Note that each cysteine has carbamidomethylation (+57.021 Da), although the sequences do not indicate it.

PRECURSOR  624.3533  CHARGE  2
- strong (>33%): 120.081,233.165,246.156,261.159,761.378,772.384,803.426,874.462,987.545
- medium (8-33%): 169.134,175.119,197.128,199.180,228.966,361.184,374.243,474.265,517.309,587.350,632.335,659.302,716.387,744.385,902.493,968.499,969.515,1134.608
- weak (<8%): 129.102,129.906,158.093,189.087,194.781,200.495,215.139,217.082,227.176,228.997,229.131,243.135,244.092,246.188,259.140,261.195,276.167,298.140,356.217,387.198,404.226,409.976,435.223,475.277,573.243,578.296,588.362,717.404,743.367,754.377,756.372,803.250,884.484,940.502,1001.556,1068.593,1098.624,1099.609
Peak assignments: {"987.545": "y8", "233.165": "a2", "874.462": "y7", "261.159": "b2", "761.378": "y6", "120.081": "Imm-F", "517.309": "y4", "632.335": "y5", "1134.608": "y9", "374.243": "b3", "199.180": "internal LL-CO", "175.119": "y1", "227.176": "internal LL", "404.226": "y3", "743.367": "y6-H2O", "243.135": "internal LE", "276.167": "y2", "387.198": "y3-NH3", "356.217": "internal LLE", "259.140": "y2-NH3", "215.139": "internal LE-CO", "158.093": "y1-NH3"}
ID: IFLLEDLQTR
Confidence: near certain, 99%
PTMs: none
Elemental formula: C57H94N14O17
Mass error: -0.1 ppm
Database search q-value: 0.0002
Measured neutral mass: 1246.692 Da
Another precursor seems to contribute: KAGDETGLPVVSEILDAR (3+, m/z 624.00): y2 246.156, y3 361.184, y4 474.265, y5 587.350, b7 659.302, b8 772.384, y7 803.426, y8 902.493, b10 968.499, y9 1001.556

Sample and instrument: The digesting enzyme was trypsin. Fragmentation by HCD; spectra measured on Orbitrap Exploris 480.